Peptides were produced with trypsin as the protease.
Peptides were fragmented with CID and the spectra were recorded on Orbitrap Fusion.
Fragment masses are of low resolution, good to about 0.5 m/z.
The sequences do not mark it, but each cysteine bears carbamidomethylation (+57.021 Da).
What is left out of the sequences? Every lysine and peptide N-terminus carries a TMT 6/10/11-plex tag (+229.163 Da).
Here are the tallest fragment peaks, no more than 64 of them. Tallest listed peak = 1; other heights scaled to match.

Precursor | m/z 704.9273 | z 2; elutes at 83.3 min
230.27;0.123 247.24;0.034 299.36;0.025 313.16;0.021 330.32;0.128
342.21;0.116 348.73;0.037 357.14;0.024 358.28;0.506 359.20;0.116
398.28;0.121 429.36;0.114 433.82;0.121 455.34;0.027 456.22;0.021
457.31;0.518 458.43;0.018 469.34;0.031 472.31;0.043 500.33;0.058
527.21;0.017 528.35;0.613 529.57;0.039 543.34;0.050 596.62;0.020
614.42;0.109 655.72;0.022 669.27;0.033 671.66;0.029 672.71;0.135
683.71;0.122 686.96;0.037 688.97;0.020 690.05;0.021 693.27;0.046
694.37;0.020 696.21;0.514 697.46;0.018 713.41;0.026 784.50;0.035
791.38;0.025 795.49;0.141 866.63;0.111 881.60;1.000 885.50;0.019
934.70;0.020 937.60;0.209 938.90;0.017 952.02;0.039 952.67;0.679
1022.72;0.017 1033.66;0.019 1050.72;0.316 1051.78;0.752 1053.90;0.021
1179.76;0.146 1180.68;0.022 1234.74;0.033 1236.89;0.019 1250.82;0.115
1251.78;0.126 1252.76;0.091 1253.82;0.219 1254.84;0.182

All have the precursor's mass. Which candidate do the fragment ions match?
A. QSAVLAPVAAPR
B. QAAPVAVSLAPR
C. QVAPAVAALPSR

QVAPAVAALPSR, choice C.

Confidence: almost certain
Peak annotations: 359.20 [y3] | 472.31 [y4] | 543.34 [y5] | 614.42 [y6] | 713.41 [y7] | 784.50 [y8] | 881.60 [y9] | 952.67 [y10] | 1051.78 [y11] | 358.28 [b1] | 457.31 [b2] | 528.35 [b3] | 795.49 [b6] | 866.63 [b7] | 937.60 [b8] | 1050.72 [b9] | 1234.74 [b11] | 342.21 [y3-NH3] | 455.34 [y4-NH3] | 330.32 [a1] | 429.36 [a2] | 500.33 [a3] | 696.21 [parent-H2O++] | 458.43 [b2 M+1]